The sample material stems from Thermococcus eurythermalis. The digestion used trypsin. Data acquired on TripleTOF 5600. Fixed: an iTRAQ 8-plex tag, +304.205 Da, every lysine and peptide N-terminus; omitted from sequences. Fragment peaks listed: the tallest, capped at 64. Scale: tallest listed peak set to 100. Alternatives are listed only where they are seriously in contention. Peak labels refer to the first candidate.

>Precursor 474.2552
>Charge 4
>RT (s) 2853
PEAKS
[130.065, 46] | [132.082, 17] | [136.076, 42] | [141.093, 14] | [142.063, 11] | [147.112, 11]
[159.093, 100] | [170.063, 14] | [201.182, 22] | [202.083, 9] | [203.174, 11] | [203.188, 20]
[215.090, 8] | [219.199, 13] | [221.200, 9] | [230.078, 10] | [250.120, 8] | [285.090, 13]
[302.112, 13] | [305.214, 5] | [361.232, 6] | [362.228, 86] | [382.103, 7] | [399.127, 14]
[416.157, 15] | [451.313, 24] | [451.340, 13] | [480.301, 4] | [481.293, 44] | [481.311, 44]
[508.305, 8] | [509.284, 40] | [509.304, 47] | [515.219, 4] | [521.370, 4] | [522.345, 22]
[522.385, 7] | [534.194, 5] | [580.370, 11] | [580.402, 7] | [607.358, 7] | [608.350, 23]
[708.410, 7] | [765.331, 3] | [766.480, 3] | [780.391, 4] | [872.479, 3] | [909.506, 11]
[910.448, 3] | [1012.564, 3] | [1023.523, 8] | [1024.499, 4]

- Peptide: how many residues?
  It contains 10 residues.

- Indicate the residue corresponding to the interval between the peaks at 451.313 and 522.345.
  That is a gap of 71.032, so it matches alanine (A) (residue mass 71.037).

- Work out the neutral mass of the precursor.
  The calculation (m/z − 1.00728) × 4 returns 1892.992 Da.

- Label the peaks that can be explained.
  {"136.08": "immonium Y", "159.09": "immonium W", "202.08": "int DN-CO", "230.08": "int DN", "302.11": "int WD", "305.21": "whole tag", "362.23": "b1", "416.16": "int WDN", "451.31": "y1", "481.31": "a2", "509.30": "b2", "515.22": "int VWDN", "522.35": "y2", "580.37": "a3", "608.35": "b3", "708.41": "y3", "909.51": "b5", "1023.52": "b6"}

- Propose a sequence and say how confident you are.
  {"GFVWDNYWAK": "99%"}